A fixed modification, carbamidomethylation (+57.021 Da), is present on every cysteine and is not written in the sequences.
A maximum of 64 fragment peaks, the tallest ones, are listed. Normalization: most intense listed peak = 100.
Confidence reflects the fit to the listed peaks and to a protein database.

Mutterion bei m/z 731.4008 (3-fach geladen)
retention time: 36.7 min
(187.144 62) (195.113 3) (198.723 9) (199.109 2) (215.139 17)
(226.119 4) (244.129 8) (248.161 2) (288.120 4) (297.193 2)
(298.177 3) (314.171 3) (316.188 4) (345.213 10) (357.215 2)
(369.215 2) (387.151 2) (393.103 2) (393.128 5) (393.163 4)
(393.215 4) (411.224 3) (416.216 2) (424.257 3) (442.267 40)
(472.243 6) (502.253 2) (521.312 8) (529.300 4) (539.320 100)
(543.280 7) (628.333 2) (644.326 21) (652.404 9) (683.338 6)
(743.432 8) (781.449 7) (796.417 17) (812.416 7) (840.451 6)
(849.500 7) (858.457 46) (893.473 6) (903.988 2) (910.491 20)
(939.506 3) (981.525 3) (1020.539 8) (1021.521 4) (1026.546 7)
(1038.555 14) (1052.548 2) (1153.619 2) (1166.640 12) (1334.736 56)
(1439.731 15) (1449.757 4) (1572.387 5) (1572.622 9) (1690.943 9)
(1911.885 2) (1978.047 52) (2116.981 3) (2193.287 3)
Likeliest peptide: TLTADKLDPAKQEELPPPTK
Assignment confidence: near certain, 99%
Modifications: none | Molecular formula: C97H162N24O33 | Monoisotopic mass: 2191.1736 Da | Mass error: +3.2 ppm | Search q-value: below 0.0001 | Precursor neutral mass: 2191.181 Da | Residues the ladder does not order: T1-L2, A4-D5, K6-L7, P9-A10, T19-K20
Ions assigned:
248.161	y2 +TK
345.213	y3 +P
442.267	y4 +P
539.320	y5 +P
652.404	y6 +L
781.449	y7 +E
910.491	y8 +E
1038.555	y9 +Q
1166.640	y10 +K
1334.736	y12 +PA
1449.757	y13 +D
1690.943	y15 +KL
1978.047	y18 +TAD
215.139	b2 +TL
316.188	b3 +T
502.253	b5 +AD
743.432	b7 +KL
858.457	b8 +D
1026.546	b10 +PA
424.257	y4-18
521.312	y5-18
1020.539	y9-18
1021.521	y9-17
298.177	b3-18
369.215	b4-18
840.451	b8-18
187.144	a2
195.113	PP internal
199.109	PT internal
244.129	DK internal
288.120	TAD internal
297.193	PAK internal
357.215	DKL internal
387.151	QEE internal
393.215	PPPT internal
416.216	TADK internal
472.243	DKLD internal
683.338	PAKQEE internal

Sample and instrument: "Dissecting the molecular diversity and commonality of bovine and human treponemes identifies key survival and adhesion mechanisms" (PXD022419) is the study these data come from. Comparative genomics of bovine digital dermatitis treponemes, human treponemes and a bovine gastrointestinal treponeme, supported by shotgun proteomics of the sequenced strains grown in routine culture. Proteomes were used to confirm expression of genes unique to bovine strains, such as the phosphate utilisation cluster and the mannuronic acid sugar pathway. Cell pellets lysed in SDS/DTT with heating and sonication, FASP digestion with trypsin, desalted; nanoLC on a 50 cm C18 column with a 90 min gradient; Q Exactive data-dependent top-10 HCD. Conditions of this sample: organism: Treponema phagedenis; material: cell pellet. Protease: trypsin. Instrument | Q Exactive.